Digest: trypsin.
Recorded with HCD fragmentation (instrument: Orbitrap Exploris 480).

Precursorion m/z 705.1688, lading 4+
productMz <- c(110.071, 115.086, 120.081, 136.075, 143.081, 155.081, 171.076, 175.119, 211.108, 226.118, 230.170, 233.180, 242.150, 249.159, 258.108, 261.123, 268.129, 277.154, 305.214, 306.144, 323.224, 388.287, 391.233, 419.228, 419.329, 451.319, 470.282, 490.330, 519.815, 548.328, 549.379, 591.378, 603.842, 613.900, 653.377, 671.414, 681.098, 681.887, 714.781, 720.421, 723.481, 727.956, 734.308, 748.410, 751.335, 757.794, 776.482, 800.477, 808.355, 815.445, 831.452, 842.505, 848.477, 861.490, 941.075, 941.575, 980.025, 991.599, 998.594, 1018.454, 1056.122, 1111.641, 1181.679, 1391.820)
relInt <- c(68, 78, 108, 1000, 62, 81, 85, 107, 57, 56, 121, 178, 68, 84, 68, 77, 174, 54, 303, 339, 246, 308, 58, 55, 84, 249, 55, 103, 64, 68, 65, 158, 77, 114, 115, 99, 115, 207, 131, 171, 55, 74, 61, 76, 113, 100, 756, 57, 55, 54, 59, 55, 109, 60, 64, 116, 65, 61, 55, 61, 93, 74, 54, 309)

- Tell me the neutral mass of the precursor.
  First m/z − 1.00728, then × 4: 2816.646 Da.

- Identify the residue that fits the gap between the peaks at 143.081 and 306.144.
  Here the gap is 163.063, a match for tyrosine (Y) with its residue mass of 163.063.

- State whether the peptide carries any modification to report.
  Yes. To report: a TMTpro tag on K9, a TMTpro tag on K16 and a TMTpro tag on K17.

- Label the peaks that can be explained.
  115.086 a2+
136.075 immonium Y
143.081 b2+
305.214 tag ion
306.144 b3+
391.233 a4+
419.228 b4+
451.319 y1+
549.379 y4++
591.378 int. TGK(tmtpro)
613.900 y5++
671.414 y6++
681.098 y10+++
714.781 y11+++
720.421 int. ETGK(tmtpro)
727.956 y7++
757.794 y12+++
776.482 y8++
800.477 y13+++

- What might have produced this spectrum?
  {"AAYLQETGK(tmtpro)PLDETLK(tmtpro)K(tmtpro)": "almost certain"}